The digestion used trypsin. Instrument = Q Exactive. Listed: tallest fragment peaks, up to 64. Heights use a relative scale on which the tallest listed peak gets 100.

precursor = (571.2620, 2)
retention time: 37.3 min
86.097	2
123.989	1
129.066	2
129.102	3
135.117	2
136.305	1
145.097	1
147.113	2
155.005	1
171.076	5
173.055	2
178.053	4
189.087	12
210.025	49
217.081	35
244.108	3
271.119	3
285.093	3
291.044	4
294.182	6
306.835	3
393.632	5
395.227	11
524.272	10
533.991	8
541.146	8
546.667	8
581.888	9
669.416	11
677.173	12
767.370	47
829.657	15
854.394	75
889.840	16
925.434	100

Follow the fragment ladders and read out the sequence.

The precursor ion at m/z 571.2620 carries charge 2+, so its neutral mass is 1140.509 Da.

y series, C-terminal residue first, counted from water plus a proton (19.018):
y1 147.113: +128.095 = K
y2 294.182: +147.069 = F
y3 395.227: +101.045 = T
y4 524.272: +129.045 = E
y6 767.370: +243.098 = a gap that fits D + Q, or E + N, or G + W (order open)
y7 854.394: +87.024 = S
y8 925.434: +71.040 = A
From the final y ion to the whole peptide (MH+): 216.08 = a gap that fits D + T, or E + S (order open)

The steps fix [216.08 Da]AS[243.098 Da]ETFK, where a mass stands for residues that they leave open.

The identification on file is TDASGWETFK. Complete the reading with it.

TD accounts for the 216.08 gap (calc. 216.075).
GW accounts for the 243.098 gap (calc. 243.101).
The whole peptide comes to 1140.509 Da, against 1140.509 measured.

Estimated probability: 0.99
Peak identities: 925.43 [y8] | 854.39 [y7] | 767.37 [y6] | 217.08 [b2] | 189.09 [a2] | 395.23 [y3] | 524.27 [y4] | 294.18 [y2] | 129.10 [y1-H2O] | 244.11 [int. GW] | 147.11 [y1]